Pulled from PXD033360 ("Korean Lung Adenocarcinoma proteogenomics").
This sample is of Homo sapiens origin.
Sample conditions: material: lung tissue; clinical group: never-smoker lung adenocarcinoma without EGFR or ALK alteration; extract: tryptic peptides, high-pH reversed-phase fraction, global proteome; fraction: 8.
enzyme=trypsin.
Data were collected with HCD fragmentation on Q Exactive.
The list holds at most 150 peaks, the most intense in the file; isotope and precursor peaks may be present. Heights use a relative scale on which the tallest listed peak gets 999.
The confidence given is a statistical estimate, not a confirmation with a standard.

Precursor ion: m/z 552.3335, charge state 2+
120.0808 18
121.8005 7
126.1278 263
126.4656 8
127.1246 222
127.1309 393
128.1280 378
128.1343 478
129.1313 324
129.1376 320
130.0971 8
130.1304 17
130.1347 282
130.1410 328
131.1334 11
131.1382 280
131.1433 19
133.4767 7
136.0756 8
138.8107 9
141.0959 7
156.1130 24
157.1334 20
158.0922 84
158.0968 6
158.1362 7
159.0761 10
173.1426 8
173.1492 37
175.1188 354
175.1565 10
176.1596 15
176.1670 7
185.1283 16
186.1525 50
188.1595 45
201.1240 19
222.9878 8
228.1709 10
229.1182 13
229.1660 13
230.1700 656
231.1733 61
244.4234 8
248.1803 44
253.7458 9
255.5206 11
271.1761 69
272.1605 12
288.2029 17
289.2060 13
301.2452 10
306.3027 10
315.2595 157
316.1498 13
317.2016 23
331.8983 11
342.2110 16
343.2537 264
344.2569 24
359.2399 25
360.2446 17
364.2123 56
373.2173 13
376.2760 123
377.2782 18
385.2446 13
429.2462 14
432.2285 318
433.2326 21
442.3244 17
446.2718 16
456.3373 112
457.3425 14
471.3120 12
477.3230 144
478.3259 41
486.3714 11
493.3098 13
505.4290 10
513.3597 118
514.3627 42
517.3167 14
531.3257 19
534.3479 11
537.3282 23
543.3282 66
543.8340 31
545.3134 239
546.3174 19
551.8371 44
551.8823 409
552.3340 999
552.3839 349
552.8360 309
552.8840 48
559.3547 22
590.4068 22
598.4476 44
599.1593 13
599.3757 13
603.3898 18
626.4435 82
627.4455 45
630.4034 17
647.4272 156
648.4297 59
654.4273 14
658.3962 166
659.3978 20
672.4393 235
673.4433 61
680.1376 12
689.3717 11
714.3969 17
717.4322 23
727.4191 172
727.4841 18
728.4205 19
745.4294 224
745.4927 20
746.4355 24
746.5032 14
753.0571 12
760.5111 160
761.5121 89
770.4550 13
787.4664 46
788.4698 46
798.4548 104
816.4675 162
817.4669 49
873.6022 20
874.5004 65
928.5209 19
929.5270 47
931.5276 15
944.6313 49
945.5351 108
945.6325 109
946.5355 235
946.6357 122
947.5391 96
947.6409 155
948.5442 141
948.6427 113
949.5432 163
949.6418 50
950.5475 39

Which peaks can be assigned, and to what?
mz,ion
175.1188,y(1)
288.2029,y(2)
359.2399,y(3)
446.2718,y(4)
559.3547,y(5)
672.4393,y(6)
787.4664,y(7)
317.2016,b(1)
432.2285,b(2)
545.3134,b(3)
658.3962,b(4)
745.4294,b(5)
816.4675,b(6)
158.0922,y(1)-NH3
271.1761,y(2)-NH3
342.2110,y(3)-NH3
429.2462,y(4)-NH3
654.4273,y(6)-H2O
727.4191,b(5)-H2O
798.4548,b(6)-H2O
517.3167,a(3)
630.4034,a(4)
717.4322,a(5)
788.4698,a(6)
543.3282,precursor-H2O 2+
552.3340,precursor 2+
272.1605,int. LSA
385.2446,int. LLSA
230.1700,intact tag
126.1278,reporter ion
127.1246,reporter ion
127.1309,reporter ion
128.1280,reporter ion
128.1343,reporter ion
129.1313,reporter ion
129.1376,reporter ion
130.1304,reporter ion
130.1347,reporter ion
130.1410,reporter ion
131.1334,reporter ion
131.1382,reporter ion
131.1433,reporter ion
231.1733,intact tag iso1
433.2326,b(2) iso1
543.8340,precursor-H2O 2+ iso1
546.3174,b(3) iso1
552.8360,precursor 2+ iso1
659.3978,b(4) iso1
673.4433,y(6) iso1
728.4205,b(5)-H2O iso1
746.4355,b(5) iso1
817.4669,b(6) iso1

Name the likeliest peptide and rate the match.
1. [TMT6plex]-SDLLSAIR: 99%

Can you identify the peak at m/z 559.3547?
The ion at m/z 559.3547 is y(5), corresponding to the last 5 residues (LSAIR), charge 1+.

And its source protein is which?
Actin-binding protein WASF2 (WASF2, Q9Y6W5), residues 438 to 445.

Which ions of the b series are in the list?
b1, b2, b3, b4, b5 and b6.